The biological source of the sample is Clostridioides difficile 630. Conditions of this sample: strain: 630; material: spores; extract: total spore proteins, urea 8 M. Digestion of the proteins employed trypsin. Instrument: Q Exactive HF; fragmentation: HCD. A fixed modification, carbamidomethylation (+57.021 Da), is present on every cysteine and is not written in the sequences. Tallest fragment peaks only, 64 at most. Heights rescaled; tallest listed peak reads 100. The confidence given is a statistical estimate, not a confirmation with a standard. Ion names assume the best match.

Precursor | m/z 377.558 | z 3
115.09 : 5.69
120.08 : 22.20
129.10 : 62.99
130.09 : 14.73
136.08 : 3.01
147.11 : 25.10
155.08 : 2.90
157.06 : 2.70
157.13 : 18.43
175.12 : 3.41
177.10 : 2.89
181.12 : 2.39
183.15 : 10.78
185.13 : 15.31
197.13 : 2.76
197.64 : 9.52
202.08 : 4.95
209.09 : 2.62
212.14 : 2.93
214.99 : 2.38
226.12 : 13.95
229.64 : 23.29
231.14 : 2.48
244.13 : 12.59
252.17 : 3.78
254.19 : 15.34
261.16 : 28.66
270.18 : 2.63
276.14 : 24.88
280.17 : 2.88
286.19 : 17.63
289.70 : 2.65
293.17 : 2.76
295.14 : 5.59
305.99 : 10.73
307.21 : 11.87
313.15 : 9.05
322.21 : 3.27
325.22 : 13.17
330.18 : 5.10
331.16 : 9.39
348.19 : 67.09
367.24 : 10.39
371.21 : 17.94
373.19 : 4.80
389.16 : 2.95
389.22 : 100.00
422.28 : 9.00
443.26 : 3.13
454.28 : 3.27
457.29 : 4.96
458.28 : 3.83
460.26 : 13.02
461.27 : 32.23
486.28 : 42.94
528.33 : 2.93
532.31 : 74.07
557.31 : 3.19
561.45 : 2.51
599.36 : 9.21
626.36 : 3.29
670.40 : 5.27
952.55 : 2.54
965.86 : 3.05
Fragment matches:
- y1, 147.11
- y2, 261.16
- y3, 348.19
- y4, 461.27
- y4^2+, 231.14
- y5, 532.31
- b2, 276.14
- b3, 389.22
- b4, 486.28
- b5, 599.36
- b6, 670.40
- y1-18, 129.10
- y1-17, 130.09
- y2-17, 244.13
- y3-18, 330.18
- y3-17, 331.16
- y4-18, 443.26
- b2-64, 212.14
- b3-64, 325.22
- b3-18, 371.21
- b4-64, 422.28
- a4, 458.28
- IA-28 internal, 157.13
- IA internal, 185.13
- SN internal, 202.08
Top candidate: M[Oxidation]KLPIALSNK
Posterior probability: 99%
Formula: C50H91N13O14S; Calculated mass: 1129.6529 Da; Bonds covered: 8 of 9; Source protein: Phosphate propanoyltransferase (CD630_26830, Q183B8); Position in protein: 1-10; Organism: Clostridioides difficile; Stretches of unproven order: M1-K2